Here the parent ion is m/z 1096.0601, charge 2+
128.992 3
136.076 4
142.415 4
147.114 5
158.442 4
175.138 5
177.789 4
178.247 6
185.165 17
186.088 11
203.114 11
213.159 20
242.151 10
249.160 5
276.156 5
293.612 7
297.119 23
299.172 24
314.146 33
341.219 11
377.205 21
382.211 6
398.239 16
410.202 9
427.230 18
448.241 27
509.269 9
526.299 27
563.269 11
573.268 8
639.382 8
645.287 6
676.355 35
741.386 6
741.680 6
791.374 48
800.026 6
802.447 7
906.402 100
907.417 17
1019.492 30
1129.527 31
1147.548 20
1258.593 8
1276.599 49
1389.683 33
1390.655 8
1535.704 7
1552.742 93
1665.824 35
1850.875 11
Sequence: VLQGQIYLEQLN(deam)DLDATEK
ID confidence: 99%
Monoisotopic mass: 2190.1056 Da; Error: +0.0 ppm; Share of listed intensity explained: 83%; Backbone bonds with an ion: 17 of 18; Source protein: 26S proteasome non-ATPase regulatory subunit 13 (LOC118280467, A0A2H1VPB4); Organism: Spodoptera frugiperda; Residues whose order the peaks leave open: V1-L2
Marked peaks: y1 at 147.114; y2 at 276.156; y3 at 377.205; y4 at 448.241; y5 at 563.269; y6 at 676.355; y7 at 791.374; y8 at 906.402; y9 at 1019.492; y10 at 1147.548; y11 at 1276.599; y12 at 1389.683; y13 at 1552.742; y14 at 1665.824; b2 at 213.159; b3 at 341.219; b4 at 398.239; b5 at 526.299; b6 at 639.382; b7 at 802.447; y10-H2O at 1129.527; y11-H2O at 1258.593; y13-NH3 at 1535.704; b5-NH3 at 509.269; a2 at 185.165; internal-QG at 186.088; internal-LQ at 242.151; internal-LQG at 299.172; internal-QGQ at 314.146; internal-LQGQ at 427.230; immonium Y at 136.076

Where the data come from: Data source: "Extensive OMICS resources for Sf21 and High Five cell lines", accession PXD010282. Species in the dataset: Spodoptera frugiperda and Trichoplusia ni. Digestion of the proteins employed trypsin. The software merged each recognised isotope cluster into one peak at charge 1.